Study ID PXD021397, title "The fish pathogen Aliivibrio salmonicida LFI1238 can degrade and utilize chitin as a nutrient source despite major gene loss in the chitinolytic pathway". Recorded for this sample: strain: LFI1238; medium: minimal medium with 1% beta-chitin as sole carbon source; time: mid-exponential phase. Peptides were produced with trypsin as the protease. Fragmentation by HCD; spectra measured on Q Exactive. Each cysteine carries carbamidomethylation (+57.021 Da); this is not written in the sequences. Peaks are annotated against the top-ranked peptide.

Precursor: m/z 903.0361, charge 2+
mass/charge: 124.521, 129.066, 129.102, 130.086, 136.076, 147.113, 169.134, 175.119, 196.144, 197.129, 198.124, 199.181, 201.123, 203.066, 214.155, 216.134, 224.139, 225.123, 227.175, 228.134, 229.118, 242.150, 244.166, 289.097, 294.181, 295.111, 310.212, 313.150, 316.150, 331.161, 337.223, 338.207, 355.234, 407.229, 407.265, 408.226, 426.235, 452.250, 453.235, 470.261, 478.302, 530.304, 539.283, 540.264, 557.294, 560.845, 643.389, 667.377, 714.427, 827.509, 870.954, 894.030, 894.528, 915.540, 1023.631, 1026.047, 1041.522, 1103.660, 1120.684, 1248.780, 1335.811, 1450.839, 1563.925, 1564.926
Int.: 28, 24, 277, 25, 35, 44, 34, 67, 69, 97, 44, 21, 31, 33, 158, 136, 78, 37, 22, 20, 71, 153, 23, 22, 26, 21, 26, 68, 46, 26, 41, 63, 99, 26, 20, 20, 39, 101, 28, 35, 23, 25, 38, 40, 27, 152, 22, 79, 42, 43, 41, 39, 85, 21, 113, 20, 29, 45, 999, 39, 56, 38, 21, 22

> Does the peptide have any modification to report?
Negative.

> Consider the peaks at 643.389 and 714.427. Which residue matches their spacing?
Spacing 71.038 -> alanine (A), residue mass 71.037.

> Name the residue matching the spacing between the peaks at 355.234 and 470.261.
The residue matching the gap of 115.027 is aspartate (D), residue mass 115.027.

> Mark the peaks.
internal PV-CO	169.134
y1+	175.119
internal PV	197.129
internal SK-H2O	198.124
internal LL-CO	199.181
internal LD-CO	201.123
internal DS	203.066
a2+	214.155
internal SK	216.134
b2-H2O+	224.139
b2-NH3+	225.123
internal LL	227.175
internal LN	228.134
internal LD	229.118
b2+	242.150
internal PPV	294.181
internal PVL	310.212
internal DSK-H2O	313.150
internal LDS	316.150
internal DSK	331.161
b3-H2O+	337.223
b3-NH3+	338.207
b3+	355.234
internal PPVL	407.265
b4-H2O+	452.250
b4-NH3+	453.235
b4+	470.261
internal PPVLA	478.302
y4+	530.304
b5-H2O+	539.283
b5-NH3+	540.264
b5+	557.294
y10++	560.845
y5+	643.389
b6-H2O+	667.377
y6+	714.427
y7+	827.509
parent-H2O++	894.030
parent-NH3++	894.528
y9+	1023.631
y10-NH3+	1103.660
y10+	1120.684
y11+	1248.780
y12+	1335.811
y13+	1450.839
y14+	1563.925
y14+ iso1	1564.926

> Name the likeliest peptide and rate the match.
1. QLLDSKPPVLALNIQR: confident, 99%

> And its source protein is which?
peptidase Do (VSAL_I2667, B6ELY8), residues 430 to 445.

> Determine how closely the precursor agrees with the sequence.
The computed m/z is 903.0358; the error is therefore +0.3 ppm.

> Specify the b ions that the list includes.
b2, b3, b4 and b5.